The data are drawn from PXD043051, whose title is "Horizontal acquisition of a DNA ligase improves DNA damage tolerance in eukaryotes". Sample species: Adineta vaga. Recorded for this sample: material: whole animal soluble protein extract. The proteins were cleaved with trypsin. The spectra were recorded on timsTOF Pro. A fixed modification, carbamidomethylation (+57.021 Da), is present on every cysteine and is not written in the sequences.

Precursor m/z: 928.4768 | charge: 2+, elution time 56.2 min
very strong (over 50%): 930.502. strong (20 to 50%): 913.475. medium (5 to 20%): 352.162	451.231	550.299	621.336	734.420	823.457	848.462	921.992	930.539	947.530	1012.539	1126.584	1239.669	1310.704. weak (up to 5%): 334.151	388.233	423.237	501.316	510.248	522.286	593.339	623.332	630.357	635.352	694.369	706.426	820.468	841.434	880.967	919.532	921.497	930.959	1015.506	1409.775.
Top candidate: PGHAFLAFPDDASAAAAVK
Match confidence: 0.60
Identified fragments: y11+ 1015.506; b5+ 510.248; b6+ 623.332; b7+ 694.369; b8+ 841.434